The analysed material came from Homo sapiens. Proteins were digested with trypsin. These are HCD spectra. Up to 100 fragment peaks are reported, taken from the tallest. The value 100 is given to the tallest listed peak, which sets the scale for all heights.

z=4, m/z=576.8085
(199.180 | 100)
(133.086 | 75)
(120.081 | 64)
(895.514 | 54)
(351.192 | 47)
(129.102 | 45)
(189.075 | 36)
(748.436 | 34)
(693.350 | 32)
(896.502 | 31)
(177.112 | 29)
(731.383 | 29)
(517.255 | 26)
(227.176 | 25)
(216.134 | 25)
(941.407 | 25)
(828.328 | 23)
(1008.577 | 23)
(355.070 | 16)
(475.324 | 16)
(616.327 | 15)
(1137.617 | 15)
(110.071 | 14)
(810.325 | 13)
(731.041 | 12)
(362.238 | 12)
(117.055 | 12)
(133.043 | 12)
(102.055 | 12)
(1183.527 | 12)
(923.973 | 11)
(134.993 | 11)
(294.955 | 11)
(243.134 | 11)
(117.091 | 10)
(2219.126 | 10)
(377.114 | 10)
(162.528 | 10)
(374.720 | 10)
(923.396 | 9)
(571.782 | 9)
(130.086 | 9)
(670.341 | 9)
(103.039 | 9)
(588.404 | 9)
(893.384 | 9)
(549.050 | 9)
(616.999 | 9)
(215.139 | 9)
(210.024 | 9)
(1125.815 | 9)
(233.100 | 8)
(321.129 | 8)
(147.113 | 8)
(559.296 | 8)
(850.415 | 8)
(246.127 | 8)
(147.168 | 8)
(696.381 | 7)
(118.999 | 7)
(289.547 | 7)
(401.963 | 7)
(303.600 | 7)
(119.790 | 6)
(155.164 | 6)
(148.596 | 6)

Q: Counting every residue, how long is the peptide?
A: 20 amino acid residues.

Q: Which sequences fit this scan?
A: ILAC[Carbamidomethyl]HGTDSVLELFC[Carbamidomethyl]ILSKK
Match confidence: firm

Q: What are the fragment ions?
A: 102.055 [Imm-E], 110.071 [Imm-H], 120.081 [Imm-F], 129.102 [y1-H2O], 130.086 [y1-NH3], 133.043 [Imm-C(cam)], 147.113 [y1], 199.180 [a2], 227.176 [b2], 362.238 [y3], 374.720 [y6++], 475.324 [y4], 588.404 [y5], 616.327 [y16+++], 693.350 [y18+++], 731.041 [y19+++], 748.436 [y6], 895.514 [y7], 923.973 [y16++], 1008.577 [y8], 1137.617 [y9]

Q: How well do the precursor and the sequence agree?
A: Since the calculated m/z is 576.8077, the error works out to +1.4 ppm.

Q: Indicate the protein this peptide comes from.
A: WD repeat-containing protein 3 (WDR3, Q9UNX4), residues 293 to 312.